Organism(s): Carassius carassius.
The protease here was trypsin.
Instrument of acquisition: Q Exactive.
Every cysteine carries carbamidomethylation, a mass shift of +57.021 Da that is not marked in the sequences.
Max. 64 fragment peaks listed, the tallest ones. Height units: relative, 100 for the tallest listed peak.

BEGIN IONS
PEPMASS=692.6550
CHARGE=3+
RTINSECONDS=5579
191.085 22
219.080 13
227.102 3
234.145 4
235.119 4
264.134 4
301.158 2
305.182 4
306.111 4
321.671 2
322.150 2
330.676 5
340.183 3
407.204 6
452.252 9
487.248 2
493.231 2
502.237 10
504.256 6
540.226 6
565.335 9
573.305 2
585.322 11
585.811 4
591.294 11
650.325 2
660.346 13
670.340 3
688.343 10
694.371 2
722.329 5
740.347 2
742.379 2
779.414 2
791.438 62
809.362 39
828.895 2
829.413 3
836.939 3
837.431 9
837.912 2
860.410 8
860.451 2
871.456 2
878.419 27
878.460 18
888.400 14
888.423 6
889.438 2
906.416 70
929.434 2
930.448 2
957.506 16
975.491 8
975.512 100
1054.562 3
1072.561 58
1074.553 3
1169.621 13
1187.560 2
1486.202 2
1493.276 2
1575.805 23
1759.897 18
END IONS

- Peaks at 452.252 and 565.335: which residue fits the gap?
  The peaks are 113.083 apart, matching leucine or isoleucine (L/I) with residue mass 113.084.

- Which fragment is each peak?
  y(2) = 234.15, y(3) = 305.18, y(4) = 452.25, y(5) = 565.34, y(6) = 694.37, y(7) = 791.44, y(8) = 878.46, y(9) = 975.51, y(10) = 1072.56, y(11) = 1169.62, y(11)²⁺ = 585.32, y(17)²⁺ = 929.43, b(2) = 219.08, b(3) = 306.11, b(5) = 540.23, b(7) = 740.35, y(8)-H2O = 860.45, y(9)-H2O = 957.51, y(10)-H2O = 1054.56, y(15)-H3PO4 = 1575.81, y(15)-NH3²⁺ = 828.90, y(16)-H3PO4²⁺ = 836.94, y(17)-H3PO4 = 1759.90, b(7)-H2O = 722.33, b(8)-H3PO4 = 809.36, b(9)-H3PO4 = 906.42, b(10)-H3PO4²⁺ = 502.24, b(12)-H3PO4 = 1187.56, a(2) = 191.09, internal PE = 227.10, internal PH = 235.12, internal SPH = 322.15

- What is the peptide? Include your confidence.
  SMSPHSIS(ph)PPPSPEIFASK
Estimated probability: 98%

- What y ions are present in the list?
  y2, y3, y4, y5, y6, y7, y8, y9, y10, y11 and y17.

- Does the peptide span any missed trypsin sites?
  No missed sites.